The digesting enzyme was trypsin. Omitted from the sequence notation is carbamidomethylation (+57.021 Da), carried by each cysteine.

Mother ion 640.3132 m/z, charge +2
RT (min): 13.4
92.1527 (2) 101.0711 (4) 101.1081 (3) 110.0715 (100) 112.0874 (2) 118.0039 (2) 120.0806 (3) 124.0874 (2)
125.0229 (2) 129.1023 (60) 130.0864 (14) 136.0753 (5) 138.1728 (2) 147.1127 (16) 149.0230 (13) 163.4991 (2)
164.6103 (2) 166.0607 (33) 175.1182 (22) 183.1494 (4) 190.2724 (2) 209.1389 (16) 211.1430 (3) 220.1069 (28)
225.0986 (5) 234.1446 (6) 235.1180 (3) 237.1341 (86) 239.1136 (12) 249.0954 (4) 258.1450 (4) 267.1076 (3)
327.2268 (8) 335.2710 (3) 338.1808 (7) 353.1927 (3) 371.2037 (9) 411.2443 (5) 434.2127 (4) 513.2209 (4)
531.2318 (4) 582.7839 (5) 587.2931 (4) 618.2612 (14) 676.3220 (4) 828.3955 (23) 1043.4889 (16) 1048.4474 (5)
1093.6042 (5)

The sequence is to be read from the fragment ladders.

The 2+ precursor at m/z 640.3132 corresponds to a neutral mass of 1278.612 Da.

Stepping through the y ions from the C-terminus, beginning from water plus a proton (19.018):
y1 147.1127: +128.0949 = K
y2 234.1446: +87.0319 = S
y3 371.2037: +137.0591 = H
y4 531.2318: +160.0281 = C(+57.02)
y5 618.2612: +87.0294 = S
y7 828.3955: +210.1343 = possibly L/I + P (order not shown)
y9 1043.4889: +215.0934 = possibly N + T, or Q + S (order not shown)
Delta mass, final y ion to intact peptide (MH+): 236.13 = possibly H + V (order not shown)

The b series is read from the N-terminus and starts from a proton (1.007):
b2 237.1341: +236.1268 = possibly H + V (order not shown)
b3 338.1808: +101.0467 = T

The complement of y 828.3955 lies 114.05 from b 338.1808: N

These steps get as far as [236.1268]TN[210.1343]SCHSK, leaving the gaps open.

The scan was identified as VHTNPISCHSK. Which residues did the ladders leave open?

236.1268 Da is VH, whose residues add up to 236.127.
210.1343 Da is PI, whose residues add up to 210.137.
Calculated mass 1278.614 Da; observed 1278.612 Da.

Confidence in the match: secure, 99%
Peak labels: 101.1081 -> imm. K, 110.0715 -> imm. H, 129.1023 -> y1-H2O, 130.0864 -> y1-NH3, 147.1127 -> y1, 183.1494 -> internal PI-CO, 209.1389 -> a2, 211.1430 -> internal PI, 225.0986 -> internal HS, 234.1446 -> y2, 237.1341 -> b2, 239.1136 -> internal HT, 338.1808 -> b3, 353.1927 -> y3-H2O, 371.2037 -> y3, 434.2127 -> b4-H2O, 513.2209 -> y4-H2O, 531.2318 -> y4, 618.2612 -> y5, 828.3955 -> y7, 1043.4889 -> y9